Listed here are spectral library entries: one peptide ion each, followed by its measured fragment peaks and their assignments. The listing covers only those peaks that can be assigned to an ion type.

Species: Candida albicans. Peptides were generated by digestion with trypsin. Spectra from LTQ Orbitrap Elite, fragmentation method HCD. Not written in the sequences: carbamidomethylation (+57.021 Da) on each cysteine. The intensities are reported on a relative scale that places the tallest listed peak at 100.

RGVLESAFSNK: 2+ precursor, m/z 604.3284
102.056=7 [imm. E]
112.088=6 [imm. R-NH3]
120.082=67 [imm. F]
129.103=100 [y1-H2O+]
130.087=32 [y1-NH3+]
147.114=37 [y1+]
244.130=18 [y2-NH3+]
261.157=22 [y2+]
348.190=12 [y3+]
555.329=11 [b5+]
595.816=12 [parent-NH3++]
642.360=10 [b6+]
685.402=16 [a7+]
713.399=32 [b7+]
832.474=20 [a8+]
860.465=18 [b8+]
919.504=14 [a9+]
947.503=11 [b9+]
1061.547=7 [b10+]
ID confidence: confident, 99%

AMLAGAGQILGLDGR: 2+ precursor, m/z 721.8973
101.072=26 [imm. Q]
104.054=19 [imm. M]
175.091=57 [a2+]
175.120=87 [y1+]
200.104=17 [int AGA]
203.086=100 [b2+]
232.142=73 [y2+]
242.151=21 [int LAG]
316.173=35 [b3+]
517.276=35 [y5+]
630.363=42 [y6+]
743.450=25 [y7+]
928.528=54 [y9+]
1056.586=80 [y11+]
1127.624=49 [y12+]
ID confidence: confident, 99%

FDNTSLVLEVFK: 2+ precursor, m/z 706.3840
102.056=6 [imm. E]
120.082=100 [imm. F]
129.103=24 [y1-H2O+]
130.087=11 [y1-NH3+]
147.114=21 [y1+]
235.108=10 [a2+]
263.104=12 [b2+]
294.183=12 [y2+]
342.206=7 [int VLE]
393.253=5 [y3+]
635.372=10 [y5+]
734.451=6 [y6+]
934.564=8 [y8+]
ID confidence: confident, 99%

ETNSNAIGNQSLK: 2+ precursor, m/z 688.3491
101.072=5 [imm. Q]
102.056=13 [a1+]
129.103=28 [y1-H2O+]
130.087=15 [y1-NH3+]
147.114=36 [y1+]
174.088=7 [int NS-CO]
198.089=5 [int TN-H2O]
202.083=20 [int NS]
203.104=13 [a2+]
213.088=22 [b2-H2O+]
216.100=9 [int TN]
231.099=10 [b2+]
260.198=12 [y2+]
273.121=7 [int SNA]
300.132=5 [int GNQ]
327.131=17 [b3-H2O+]
347.231=23 [y3+]
387.164=13 [int NSNA]
414.165=11 [b4-H2O+]
458.264=6 [y4-NH3+]
475.290=9 [y4+]
529.194=5 [b5-NH3+]
589.337=10 [y5+]
599.245=26 [b6-H2O+]
629.327=7 [y6-NH3+]
646.356=100 [y6+]
759.440=50 [y7+]
830.479=31 [y8+]
927.490=6 [y9-NH3+]
944.522=17 [y9+]
1031.557=15 [y10+]
1145.593=8 [y11+]
ID confidence: confident, 99%

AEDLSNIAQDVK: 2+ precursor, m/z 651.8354
101.072=24 [imm. Q]
101.108=7 [imm. K]
102.056=19 [imm. E]
129.103=100 [y1-H2O+]
130.087=23 [y1-NH3+]
147.114=43 [y1+]
173.093=54 [a2+]
201.088=44 [b2+]
246.182=18 [y2+]
315.132=12 [int AQD]
315.169=9 [int LSN]
316.115=63 [b3+]
361.210=14 [y3+]
386.204=7 [int SNIA]
472.243=6 [y4-NH3+]
489.270=11 [y4+]
560.307=30 [y5+]
673.394=11 [y6+]
787.437=13 [y7+]
874.467=38 [y8+]
987.554=8 [y9+]
1102.580=14 [y10+]
ID confidence: confident, 99%